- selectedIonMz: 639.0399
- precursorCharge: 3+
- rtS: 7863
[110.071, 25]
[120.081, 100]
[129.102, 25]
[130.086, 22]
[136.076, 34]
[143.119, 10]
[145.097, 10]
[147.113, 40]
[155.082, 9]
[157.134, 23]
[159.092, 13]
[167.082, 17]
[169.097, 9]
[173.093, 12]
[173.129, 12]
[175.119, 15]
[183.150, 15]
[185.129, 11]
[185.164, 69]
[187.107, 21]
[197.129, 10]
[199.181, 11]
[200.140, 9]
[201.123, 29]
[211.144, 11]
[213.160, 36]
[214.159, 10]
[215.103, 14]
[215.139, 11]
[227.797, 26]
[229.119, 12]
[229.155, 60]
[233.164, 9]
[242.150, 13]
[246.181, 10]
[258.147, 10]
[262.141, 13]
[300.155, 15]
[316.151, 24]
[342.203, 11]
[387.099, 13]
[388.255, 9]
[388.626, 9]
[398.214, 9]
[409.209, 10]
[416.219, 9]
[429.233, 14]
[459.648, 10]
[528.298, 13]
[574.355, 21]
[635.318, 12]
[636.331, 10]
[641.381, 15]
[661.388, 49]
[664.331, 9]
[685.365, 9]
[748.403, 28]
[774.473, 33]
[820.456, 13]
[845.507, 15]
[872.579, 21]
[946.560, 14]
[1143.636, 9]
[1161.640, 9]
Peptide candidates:
* LVLSDLLGSATALSSVAAVK 99%
Modified residues: none
Elemental formula: C85H151N21O28
Intensity explained: 43%
Protein match: U3 small nucleolar RNA-associated protein 14 homolog B (Utp14b, Q6EJB6)
Organism: Mus musculus
Measured neutral mass: 1914.098 Da
What each peak is:
y1-H2O+	129.102
y1-NH3+	130.086
y1+	147.113
a2+	185.164
b2+	213.160
y2-NH3+	229.155
int(VAA)	242.150
y2+	246.181
int(LSD)	316.151
int(DLL)	342.203
y4+	388.255
int(LSDL)	429.233
b5+	528.298
y6+	574.355
b6+	641.381
y7+	661.388
y8+	774.473
y9+	845.507
y10+	946.560
y13-H2O+	1143.636
y13+	1161.640

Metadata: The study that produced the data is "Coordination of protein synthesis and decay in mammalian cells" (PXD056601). In terms of species, the sample is from Mus musculus. Proteins were subjected to digestion with trypsin. Precursors were fragmented using HCD; instrument: Orbitrap Exploris 480.